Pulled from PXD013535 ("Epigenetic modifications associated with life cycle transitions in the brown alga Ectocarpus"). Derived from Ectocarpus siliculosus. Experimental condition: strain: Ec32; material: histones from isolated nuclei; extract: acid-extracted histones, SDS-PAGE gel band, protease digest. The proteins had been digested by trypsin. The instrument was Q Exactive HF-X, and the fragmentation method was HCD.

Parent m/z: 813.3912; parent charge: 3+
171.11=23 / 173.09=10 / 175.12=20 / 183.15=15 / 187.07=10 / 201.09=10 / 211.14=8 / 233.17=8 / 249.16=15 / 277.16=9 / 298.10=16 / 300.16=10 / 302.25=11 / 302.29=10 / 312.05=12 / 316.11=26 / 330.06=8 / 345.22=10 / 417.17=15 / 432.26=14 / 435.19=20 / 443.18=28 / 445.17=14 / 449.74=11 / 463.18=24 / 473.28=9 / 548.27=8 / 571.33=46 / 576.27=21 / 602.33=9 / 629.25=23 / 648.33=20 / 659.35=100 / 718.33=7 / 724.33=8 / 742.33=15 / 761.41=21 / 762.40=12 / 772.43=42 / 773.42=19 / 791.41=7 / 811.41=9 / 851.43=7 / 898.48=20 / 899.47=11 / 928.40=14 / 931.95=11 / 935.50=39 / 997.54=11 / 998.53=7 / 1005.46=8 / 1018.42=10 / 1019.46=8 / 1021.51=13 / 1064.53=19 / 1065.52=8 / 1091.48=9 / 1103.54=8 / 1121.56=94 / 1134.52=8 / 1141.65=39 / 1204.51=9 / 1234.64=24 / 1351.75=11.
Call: EADFIPSEEWLGEYLGEQGLR
Match confidence: confident
Modified residues: none; Elemental formula: C110H160N26O37; Calculated monoisotopic mass: 2437.1438 Da; Matched intensity: 62%; Cleavages seen: 15 of 20; Source protein: RxLR effector protein (Esi_0022_0100, D8LIG5); Precursor neutral mass: 2437.152 Da; Residues whose order the peaks leave open: E1-A2, P6-E9, G19-L20
Peak annotations: 171.11 [int LG] | 173.09 [a2] | 175.12 [y1] | 183.15 [int IP-CO] | 187.07 [int AD] | 201.09 [b2] | 211.14 [int IP] | 249.16 [int YL-CO] | 277.16 [int YL] | 298.10 [b3-H2O] | 300.16 [int LGE] | 316.11 [b3] | 345.22 [y3] | 435.19 [a4] | 443.18 [int PSEE] | 445.17 [b4-H2O] | 463.18 [b4] | 473.28 [y4] | 576.27 [b5] | 602.33 [y5] | 629.25 [int PSEEW] | 659.35 [y6] | 742.33 [b7-H2O] | 772.43 [y7] | 931.95 [y16^2+] | 935.50 [y8] | 1018.42 [b9] | 1064.53 [y9] | 1103.54 [y10-H2O] | 1121.56 [y10] | 1204.51 [b10] | 1234.64 [y11]